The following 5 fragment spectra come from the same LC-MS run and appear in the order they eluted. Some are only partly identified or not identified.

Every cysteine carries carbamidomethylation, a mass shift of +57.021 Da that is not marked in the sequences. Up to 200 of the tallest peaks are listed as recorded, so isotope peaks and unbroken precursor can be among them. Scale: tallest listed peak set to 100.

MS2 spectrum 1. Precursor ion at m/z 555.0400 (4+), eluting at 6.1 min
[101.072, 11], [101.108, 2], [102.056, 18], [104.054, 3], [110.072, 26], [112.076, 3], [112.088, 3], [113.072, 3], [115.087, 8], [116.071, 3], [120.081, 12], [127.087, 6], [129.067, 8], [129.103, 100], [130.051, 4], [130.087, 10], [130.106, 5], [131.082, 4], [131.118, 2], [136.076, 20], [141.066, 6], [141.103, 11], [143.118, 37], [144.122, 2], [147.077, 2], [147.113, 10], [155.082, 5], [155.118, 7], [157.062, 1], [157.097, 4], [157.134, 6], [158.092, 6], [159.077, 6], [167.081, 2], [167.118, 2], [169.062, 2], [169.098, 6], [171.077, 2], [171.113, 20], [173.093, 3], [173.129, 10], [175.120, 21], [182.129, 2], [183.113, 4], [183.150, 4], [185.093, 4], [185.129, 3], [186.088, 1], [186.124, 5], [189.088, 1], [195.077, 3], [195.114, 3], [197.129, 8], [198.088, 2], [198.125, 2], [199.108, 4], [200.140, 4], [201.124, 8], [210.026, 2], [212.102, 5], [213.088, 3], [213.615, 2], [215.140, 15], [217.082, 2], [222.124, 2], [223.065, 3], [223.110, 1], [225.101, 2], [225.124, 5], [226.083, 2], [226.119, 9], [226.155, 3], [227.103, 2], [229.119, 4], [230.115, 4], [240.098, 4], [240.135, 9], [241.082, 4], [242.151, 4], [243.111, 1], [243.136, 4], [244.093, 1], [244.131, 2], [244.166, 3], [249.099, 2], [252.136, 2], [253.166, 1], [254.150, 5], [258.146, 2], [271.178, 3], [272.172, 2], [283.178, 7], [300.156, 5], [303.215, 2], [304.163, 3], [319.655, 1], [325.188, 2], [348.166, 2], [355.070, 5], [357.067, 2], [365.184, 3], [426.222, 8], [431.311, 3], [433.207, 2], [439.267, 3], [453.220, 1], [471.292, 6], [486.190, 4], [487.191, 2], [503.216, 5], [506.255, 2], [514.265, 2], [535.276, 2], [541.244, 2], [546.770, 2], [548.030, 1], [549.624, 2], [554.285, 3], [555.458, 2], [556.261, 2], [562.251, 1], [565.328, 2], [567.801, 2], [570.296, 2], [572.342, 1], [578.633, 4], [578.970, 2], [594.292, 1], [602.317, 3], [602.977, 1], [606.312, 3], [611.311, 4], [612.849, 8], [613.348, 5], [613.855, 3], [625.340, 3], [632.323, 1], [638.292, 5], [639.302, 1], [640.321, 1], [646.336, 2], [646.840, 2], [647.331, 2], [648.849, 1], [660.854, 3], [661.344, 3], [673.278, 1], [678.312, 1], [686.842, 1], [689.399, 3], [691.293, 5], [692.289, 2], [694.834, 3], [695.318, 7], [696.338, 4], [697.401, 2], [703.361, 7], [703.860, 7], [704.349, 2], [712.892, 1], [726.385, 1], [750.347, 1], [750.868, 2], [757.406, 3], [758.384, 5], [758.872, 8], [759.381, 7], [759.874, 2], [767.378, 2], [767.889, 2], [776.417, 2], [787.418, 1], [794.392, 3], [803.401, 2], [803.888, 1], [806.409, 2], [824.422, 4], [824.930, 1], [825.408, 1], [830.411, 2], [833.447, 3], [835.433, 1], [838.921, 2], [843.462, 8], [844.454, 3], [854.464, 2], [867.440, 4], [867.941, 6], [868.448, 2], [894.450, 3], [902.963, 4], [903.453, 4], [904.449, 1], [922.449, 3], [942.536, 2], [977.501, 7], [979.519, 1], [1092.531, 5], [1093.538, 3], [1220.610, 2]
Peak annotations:
- 129.103: y1-18
- 143.118: a2
- 171.113: b2
- 102.056: Imm-E
- 101.072: Imm-Q
- 147.113: y1
- 130.087: y1-17
- 758.872: y14-17^2
- 759.381: y14-17^2 13C
- 703.860: y13^2 13C
- 703.361: y13^2
- 977.501: y9
- 867.941: y16^2 13C
- 130.106: y1-18 13C
- 300.156: b3
- 1092.531: y10
- 758.384: y14-18^2
- 903.453: y8-17
- 867.440: y16^2
- 578.633: y16^3
- 902.963: y17^2
- 833.447: y7
- 602.317: y17^3
- 1093.538: y10 13C
- 694.834: y13-17^2
- 894.450: y17-17^2
- 431.311: y3
- 689.399: y5
- 112.088: Imm-R-17
- 144.122: a2 13C
- 868.448: y16^2 13C2
- 549.624: y15^3
- 646.336: y12^2
- 546.770: y10^2
- 303.215: y2
- 767.378: y14^2
- 776.417: y6
- 1220.610: y11
- 578.970: y16^3 13C
- 646.840: y12^2 13C
- 101.108: Imm-K
- 904.449: y8-17 13C
- 979.519: b10-18
Interpretation: AVELASLQNAKDGSGSEEKRK (0.99)
Explained intensity: 36%

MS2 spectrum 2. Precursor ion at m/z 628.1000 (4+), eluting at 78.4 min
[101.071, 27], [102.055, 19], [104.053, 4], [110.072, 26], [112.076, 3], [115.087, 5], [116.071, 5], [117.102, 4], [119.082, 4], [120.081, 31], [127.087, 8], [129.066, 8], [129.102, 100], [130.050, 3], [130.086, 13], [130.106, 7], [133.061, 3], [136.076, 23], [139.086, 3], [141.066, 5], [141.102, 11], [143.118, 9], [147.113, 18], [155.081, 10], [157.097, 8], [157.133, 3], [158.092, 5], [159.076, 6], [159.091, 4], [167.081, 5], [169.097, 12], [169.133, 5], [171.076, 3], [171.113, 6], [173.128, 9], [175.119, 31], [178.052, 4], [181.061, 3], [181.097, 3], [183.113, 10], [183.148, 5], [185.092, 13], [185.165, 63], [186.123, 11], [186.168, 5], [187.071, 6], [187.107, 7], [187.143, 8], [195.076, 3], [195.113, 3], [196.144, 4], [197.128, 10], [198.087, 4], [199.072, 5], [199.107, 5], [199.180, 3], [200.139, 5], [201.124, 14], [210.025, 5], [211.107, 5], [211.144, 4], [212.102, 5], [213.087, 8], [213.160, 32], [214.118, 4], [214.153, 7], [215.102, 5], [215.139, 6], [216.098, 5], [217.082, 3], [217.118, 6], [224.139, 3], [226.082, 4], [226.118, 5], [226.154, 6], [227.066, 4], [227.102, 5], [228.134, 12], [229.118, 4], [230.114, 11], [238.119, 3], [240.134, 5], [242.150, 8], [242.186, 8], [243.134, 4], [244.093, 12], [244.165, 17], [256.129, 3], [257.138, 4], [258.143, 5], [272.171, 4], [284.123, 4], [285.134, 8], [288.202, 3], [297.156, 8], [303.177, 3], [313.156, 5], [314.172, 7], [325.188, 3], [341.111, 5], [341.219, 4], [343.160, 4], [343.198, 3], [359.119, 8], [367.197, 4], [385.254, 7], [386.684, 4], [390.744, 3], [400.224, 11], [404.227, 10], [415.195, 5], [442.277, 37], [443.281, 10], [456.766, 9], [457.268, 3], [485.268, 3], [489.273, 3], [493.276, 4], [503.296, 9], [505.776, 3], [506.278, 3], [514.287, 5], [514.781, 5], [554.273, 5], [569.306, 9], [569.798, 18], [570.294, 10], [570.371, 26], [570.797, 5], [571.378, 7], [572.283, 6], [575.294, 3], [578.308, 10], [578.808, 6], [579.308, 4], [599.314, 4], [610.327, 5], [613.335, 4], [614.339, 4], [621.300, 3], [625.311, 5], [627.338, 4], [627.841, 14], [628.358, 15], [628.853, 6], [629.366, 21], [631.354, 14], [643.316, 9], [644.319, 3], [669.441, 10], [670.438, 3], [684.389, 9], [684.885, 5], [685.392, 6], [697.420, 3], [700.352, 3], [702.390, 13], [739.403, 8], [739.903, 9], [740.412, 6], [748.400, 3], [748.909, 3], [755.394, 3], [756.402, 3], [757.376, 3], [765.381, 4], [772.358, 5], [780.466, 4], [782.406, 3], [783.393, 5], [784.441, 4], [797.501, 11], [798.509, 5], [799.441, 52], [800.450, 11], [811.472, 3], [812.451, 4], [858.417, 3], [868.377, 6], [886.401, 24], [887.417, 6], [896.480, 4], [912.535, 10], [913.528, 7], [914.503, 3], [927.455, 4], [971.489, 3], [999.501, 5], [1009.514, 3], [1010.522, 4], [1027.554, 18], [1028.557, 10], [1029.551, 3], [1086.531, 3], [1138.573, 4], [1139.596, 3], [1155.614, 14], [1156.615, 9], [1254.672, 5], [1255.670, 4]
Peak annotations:
- 185.165: a2
- 442.277: y4
- 213.160: b2
- 175.119: y1
- 101.071: Imm-Q
- 570.371: y5
- 569.798: y10-17^2
- 1027.554: y9
- 1155.614: y10
- 797.501: y7
- 578.308: y10^2
- 669.441: y6
- 912.535: y8
- 570.294: y10-17^2 13C
- 443.281: y4 13C
- 1028.557: y9 13C
- 684.389: y12^2
- 739.903: y13-17^2
- 456.766: b8^2
- 1156.615: y10 13C
- 569.306: y10-18^2
- 359.119: int. QDD
- 739.403: y13-18^2
- 571.378: y5 13C
- 385.254: y3
- 685.392: y12^2 13C2
- 578.808: y10^2 13C
- 186.168: a2 13C
- 1254.672: y11
- 158.092: y1-17
- 684.885: y12^2 13C
- 514.287: y9^2
- 798.509: y7 13C
- 570.797: y10-17^2 13C2
- 343.160: int. VQD
- 1010.522: y9-17
- 1138.573: y10-17
- 579.308: y10^2 13C2
- 341.219: int. QLV
- 1255.670: y11 13C
- 780.466: y7-17
- 811.472: b7
- 1139.596: y20-18^2
- 505.776: y9-17^2
- 390.744: y7-17^2
- 485.268: int. LKQD
- 457.268: b8^2 13C
- 325.188: int. TQL-18
- 343.198: int. TQL
- 670.438: y6 13C
- 697.420: b6
- 506.278: y9-17^2 13C
- 288.202: y2
Interpretation: VLLKQDNTTQLVQDDQVKGPLR as its M+1 isotope (0.85)
Explained intensity: 32%

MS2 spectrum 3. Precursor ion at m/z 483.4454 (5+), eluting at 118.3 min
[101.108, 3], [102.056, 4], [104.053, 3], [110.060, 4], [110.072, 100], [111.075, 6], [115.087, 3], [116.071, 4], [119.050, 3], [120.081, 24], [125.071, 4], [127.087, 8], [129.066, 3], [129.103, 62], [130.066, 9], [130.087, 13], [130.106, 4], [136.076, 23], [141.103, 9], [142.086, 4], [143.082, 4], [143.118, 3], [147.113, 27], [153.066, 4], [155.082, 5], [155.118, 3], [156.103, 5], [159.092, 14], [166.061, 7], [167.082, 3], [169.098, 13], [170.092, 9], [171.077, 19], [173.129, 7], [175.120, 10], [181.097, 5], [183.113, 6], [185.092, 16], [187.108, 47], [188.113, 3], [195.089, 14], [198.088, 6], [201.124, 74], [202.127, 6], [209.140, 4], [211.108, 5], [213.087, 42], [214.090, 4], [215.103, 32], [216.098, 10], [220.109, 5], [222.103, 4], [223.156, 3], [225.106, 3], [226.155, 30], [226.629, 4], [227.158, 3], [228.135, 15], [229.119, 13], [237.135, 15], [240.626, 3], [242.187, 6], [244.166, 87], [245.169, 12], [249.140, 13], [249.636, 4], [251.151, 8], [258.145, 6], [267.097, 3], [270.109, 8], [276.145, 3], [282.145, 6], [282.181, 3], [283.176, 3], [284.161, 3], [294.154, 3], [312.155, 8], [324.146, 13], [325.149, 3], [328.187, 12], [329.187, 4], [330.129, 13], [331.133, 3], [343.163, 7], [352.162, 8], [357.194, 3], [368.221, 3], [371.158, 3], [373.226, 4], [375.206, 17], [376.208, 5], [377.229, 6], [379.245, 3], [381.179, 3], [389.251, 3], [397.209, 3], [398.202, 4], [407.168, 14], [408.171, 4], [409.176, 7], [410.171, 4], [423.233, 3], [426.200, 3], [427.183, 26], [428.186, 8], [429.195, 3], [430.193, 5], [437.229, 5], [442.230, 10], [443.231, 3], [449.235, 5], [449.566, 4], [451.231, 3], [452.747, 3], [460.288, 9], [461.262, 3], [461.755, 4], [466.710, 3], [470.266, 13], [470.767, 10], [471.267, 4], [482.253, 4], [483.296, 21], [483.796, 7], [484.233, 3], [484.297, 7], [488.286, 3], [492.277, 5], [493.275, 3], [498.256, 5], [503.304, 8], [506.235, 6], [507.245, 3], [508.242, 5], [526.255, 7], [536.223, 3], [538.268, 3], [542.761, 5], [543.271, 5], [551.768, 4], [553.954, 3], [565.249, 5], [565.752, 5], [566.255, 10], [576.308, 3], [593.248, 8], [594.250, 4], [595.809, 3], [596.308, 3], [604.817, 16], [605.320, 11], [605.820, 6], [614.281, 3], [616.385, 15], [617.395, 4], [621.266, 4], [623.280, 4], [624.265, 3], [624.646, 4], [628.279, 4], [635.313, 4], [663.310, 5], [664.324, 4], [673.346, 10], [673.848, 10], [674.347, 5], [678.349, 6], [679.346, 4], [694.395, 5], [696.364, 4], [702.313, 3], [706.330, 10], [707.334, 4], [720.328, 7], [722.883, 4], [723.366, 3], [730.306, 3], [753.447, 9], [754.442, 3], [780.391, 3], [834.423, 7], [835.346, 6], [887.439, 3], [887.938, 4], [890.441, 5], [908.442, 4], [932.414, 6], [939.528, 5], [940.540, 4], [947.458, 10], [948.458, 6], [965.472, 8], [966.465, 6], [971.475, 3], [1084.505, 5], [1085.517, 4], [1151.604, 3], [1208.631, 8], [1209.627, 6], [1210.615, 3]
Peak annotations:
- 110.072: Imm-H
- 244.166: y2
- 129.103: y1-18
- 187.108: a2
- 215.103: b2
- 226.155: y2-18
- 147.113: y1
- 427.183: int. PDVD
- 375.206: y3
- 604.817: y10^2
- 616.385: y5
- 159.092: Imm-W
- 407.168: int. HGPD
- 470.266: y7^2
- 330.129: int. DVD
- 130.087: y1-17
- 245.169: y2 13C
- 328.187: b3
- 605.320: y10^2 13C
- 673.346: y11^2
- 673.848: y11^2 13C
- 470.767: y7^2 13C
- 442.230: b4
- 753.447: y6
- 312.155: int. PDV
- 352.162: int. DVH
- 503.304: y4
- 270.109: int. GPD
- 428.186: int. PDVD 13C
- 1208.631: y10
- 343.163: int. DIN
- 526.255: b5-17
- 1209.627: y10 13C
- 111.075: Imm-H 13C
- 605.820: y10^2 13C2
- 377.229: y6^2
- 663.310: int. PDVDVH
- 437.229: int. WHL
- 449.235: y11^3
- 376.208: y3 13C
- 543.271: b5
- 674.347: y11^2 13C2
- 939.528: y7
- 461.755: y7-17^2
- 722.883: y12^2
- 329.187: b3 13C
- 887.938: y15^2 13C
- 373.226: int. LKM
- 408.171: int. HGPD 13C
- 130.106: y1-18 13C
- 449.566: y11^3 13C
- 471.267: y7^2 13C2
- 780.391: y13^2
- 101.108: Imm-K
- 294.154: int. VHG
- 596.308: y10-17^2
- 887.439: y15^2
- 227.158: y2-18 13C
- 595.809: y10-18^2
- 104.053: Imm-M
- 357.194: y3-18
- 1151.604: y9
- 576.308: y9^2
- 443.231: b4 13C
- 451.231: int. VDVH
- 331.133: int. DVD 13C
- 536.223: int. PDWH
- 379.245: int. HLK
- 188.113: a2 13C
Interpretation: VDINTPDVDVHGPDWHLKMPK (0.99)
Explained intensity: 49%

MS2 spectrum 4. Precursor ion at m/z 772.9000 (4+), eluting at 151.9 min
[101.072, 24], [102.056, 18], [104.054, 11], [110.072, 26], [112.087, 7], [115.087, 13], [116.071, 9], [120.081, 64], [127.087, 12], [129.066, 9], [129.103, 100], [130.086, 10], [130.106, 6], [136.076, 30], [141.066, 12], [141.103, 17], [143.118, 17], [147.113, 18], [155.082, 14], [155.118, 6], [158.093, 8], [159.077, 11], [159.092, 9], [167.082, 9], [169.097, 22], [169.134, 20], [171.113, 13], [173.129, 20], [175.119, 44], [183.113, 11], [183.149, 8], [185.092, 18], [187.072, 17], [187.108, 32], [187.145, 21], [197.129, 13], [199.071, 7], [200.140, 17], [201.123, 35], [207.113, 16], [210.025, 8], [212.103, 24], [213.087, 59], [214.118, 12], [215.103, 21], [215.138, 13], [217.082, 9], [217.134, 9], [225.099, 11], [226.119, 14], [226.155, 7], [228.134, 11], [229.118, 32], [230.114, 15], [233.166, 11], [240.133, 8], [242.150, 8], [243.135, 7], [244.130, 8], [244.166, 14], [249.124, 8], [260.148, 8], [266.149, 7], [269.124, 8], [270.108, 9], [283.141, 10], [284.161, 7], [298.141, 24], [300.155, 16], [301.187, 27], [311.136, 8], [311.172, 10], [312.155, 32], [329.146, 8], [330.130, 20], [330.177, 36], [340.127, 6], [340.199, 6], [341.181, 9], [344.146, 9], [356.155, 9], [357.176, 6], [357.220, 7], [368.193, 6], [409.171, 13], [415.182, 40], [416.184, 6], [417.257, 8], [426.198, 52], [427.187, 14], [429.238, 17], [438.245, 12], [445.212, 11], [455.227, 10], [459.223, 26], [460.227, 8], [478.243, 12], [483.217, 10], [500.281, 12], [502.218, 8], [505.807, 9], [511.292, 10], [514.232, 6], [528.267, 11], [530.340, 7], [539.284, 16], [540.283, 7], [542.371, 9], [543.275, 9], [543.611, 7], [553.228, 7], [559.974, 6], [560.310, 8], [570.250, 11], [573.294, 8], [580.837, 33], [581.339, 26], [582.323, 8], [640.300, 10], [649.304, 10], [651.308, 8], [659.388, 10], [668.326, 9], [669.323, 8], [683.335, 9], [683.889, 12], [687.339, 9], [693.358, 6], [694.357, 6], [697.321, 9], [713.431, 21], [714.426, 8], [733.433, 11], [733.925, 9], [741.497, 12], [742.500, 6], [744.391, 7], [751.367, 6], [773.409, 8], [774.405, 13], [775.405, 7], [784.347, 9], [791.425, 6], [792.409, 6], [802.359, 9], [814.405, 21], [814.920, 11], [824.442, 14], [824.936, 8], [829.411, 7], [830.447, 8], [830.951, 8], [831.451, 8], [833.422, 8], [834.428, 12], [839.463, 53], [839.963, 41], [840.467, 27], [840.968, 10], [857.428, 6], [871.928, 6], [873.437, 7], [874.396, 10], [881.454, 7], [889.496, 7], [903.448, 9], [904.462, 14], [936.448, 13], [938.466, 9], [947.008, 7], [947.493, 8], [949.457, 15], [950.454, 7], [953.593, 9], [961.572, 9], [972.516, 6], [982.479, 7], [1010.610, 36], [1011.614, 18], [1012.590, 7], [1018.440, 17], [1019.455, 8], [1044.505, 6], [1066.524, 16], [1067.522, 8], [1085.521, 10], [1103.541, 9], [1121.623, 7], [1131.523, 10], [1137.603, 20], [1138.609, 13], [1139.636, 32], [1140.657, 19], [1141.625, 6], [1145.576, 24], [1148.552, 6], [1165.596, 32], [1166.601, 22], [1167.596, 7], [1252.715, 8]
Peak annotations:
- 129.103: y1-18
- 839.463: y16^2
- 839.963: y16^2 13C
- 415.182: b4
- 1139.636: y11
- 301.187: y3
- 840.467: y16^2 13C2
- 102.056: Imm-E
- 147.113: y1
- 187.072: b2
- 300.155: b3
- 244.166: y2
- 683.889: y13^2
- 741.497: y7
- 159.077: a2
- 528.267: b5
- 130.086: y1-17
- 840.968: y16^2 13C3
- 505.807: y10^2
- 542.371: y5
- 560.310: y16^3 13C
- 1121.623: y11-18
- 226.155: y2-18
- 284.161: y3-17
- 130.106: y1-18 13C
- 751.367: b8-18
- 416.184: b4 13C
- 742.500: y7 13C
- 559.974: y16^3
Interpretation: ADIDISGPN[+0.9840]VDVDVPDVNIEGPDAKLKGPK (0.50) or ADIDISGPNVDVDVPDVNIEGPDAKLKGPK as its M+1 isotope (0.40)

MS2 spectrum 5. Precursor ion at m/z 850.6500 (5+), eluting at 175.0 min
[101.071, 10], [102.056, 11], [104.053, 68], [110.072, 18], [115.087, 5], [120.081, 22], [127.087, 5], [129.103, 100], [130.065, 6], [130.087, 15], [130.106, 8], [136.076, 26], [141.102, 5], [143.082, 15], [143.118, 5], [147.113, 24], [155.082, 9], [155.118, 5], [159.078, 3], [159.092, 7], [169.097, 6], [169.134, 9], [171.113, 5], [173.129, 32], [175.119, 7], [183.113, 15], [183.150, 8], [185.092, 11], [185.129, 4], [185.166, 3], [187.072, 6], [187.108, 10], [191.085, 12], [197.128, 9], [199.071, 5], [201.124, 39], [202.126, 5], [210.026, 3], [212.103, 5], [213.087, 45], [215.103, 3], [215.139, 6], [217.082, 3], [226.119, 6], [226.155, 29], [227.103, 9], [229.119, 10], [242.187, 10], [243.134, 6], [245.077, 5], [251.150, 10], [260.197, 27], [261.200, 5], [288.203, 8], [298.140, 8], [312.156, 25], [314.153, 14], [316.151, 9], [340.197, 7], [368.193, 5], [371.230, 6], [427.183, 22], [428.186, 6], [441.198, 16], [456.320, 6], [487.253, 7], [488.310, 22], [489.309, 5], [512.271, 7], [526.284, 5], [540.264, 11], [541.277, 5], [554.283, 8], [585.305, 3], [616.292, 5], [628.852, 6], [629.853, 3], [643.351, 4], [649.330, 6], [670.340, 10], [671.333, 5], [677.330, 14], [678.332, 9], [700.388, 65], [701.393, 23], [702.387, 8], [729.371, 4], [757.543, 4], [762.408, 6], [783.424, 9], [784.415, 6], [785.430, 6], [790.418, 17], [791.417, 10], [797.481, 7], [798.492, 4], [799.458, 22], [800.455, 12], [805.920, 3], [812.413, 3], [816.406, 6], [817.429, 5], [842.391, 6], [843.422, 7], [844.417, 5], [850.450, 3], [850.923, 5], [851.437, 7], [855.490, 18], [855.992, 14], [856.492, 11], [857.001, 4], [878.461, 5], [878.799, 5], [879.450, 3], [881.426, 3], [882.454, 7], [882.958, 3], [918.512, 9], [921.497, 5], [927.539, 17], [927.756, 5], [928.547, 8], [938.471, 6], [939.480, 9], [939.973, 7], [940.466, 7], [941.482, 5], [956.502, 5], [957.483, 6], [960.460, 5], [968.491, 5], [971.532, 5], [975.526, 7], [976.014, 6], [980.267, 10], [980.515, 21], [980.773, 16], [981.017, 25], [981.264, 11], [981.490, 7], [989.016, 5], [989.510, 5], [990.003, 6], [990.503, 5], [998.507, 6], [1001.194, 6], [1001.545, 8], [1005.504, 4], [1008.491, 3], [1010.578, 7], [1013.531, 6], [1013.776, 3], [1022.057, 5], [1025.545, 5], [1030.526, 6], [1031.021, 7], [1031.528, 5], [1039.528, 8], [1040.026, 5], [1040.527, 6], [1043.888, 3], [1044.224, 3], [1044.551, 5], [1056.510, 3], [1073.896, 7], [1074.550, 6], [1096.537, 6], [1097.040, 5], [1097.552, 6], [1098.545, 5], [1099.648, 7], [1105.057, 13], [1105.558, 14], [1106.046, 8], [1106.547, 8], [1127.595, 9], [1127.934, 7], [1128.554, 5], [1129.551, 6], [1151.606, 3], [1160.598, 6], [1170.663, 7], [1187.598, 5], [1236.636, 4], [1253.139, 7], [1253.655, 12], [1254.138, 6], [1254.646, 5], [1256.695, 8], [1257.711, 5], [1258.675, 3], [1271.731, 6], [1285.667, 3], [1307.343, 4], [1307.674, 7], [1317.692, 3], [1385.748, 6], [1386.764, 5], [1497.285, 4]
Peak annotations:
- 129.103: y1-18
- 104.053: Imm-M
- 700.388: y6
- 201.124: b2
- 173.129: a2
- 260.197: y2
- 136.076: Imm-Y
- 312.156: int. PDV
- 147.113: y1
- 701.393: y6 13C
- 488.310: y4
- 427.183: int. PDVD
- 799.458: y7
- 855.490: y15^2
- 110.072: Imm-H
- 927.539: y8
- 441.198: int. PDVE
- 130.087: y1-17
- 183.113: b2-18
- 855.992: y15^2 13C
- 314.153: b3-18
- 677.330: int. PDVDLH
- 1105.558: b20^2 13C
- 1105.057: b20^2
- 800.455: y7 13C
- 856.492: y15^2 13C2
- 540.264: int. PDVDL
- 102.056: Imm-E
- 670.340: int. PKVESE
- 242.187: y2-18
- 678.332: int. PDVDLH 13C
- 316.151: int. DVT
- 298.140: int. DVT-18
- 928.547: y8 13C
- 130.106: y1-18 13C
- 554.283: int. PDVEL
- 1256.695: y11
- 1253.139: y22^2
- 428.186: int. PDVD 13C
- 1096.537: b20-17^2
- 628.852: y11^2
- 371.230: y3-18
- 957.483: b18-17^2
- 784.415: y35^5
- 998.507: b27^3
- 1385.748: y12
- 368.193: int. GPNV
- 878.461: y23^3
- 1097.040: b20-17^2 13C
- 261.200: y2 13C
- 202.126: b2 13C
- 971.532: y17^2
- 489.309: y4 13C
- 878.799: y23^3 13C
- 857.001: y15^2 13C3
- 1497.285: b27^2
- 1151.606: y20-17^2
- 1008.491: b9
Interpretation: ISMPDVDLHLKGPNVKGEYDVTMPKVESEIKVPDVELK (0.90)
Explained intensity: 48%

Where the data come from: The sample was taken from Homo sapiens. Conditions of this sample: material: peripheral blood mononuclear cells; treatment: inflammatory stimulation plus dexamethasone; extract: nuclear proteins; method: Q Exactive LC-MS/MS. Proteolysis: trypsin. Precursor fragmentation: HCD.